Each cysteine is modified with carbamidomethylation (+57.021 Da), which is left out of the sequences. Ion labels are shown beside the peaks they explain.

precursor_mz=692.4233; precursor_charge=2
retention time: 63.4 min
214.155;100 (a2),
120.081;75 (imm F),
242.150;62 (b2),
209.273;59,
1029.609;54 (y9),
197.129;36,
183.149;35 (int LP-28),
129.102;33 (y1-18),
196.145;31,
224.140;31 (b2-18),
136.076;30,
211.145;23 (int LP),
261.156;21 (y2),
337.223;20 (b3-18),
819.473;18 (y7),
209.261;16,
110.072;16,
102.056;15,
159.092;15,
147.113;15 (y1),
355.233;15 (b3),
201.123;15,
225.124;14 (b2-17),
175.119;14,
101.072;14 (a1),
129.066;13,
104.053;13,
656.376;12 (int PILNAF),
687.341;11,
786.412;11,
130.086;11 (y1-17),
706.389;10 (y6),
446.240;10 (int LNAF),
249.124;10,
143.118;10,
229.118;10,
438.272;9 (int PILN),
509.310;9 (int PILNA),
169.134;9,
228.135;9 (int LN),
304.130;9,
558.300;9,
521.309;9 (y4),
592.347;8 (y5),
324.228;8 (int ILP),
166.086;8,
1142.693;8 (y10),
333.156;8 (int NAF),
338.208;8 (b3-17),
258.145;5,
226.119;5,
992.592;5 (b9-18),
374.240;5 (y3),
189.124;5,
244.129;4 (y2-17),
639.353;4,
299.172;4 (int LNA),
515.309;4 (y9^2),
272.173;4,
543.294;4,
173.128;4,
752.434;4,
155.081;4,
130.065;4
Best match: QILPILNAFINK [99%]
PTMs: none
Calculated mass: 1382.8286 Da
Matched intensity: 63%
Cleavages seen: 9 of 11
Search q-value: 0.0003
Protein: Parkin coregulated gene protein (A0A1I8HRC5)
Species: Macrostomum lignano

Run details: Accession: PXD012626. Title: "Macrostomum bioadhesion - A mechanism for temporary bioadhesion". Species: Macrostomum lignano. Conditions of this sample: strain: DV1; material: tail tissue; extract: deglycosylated. Proteolytic enzyme: trypsin. Spectra were recorded on Q Exactive using HCD fragmentation.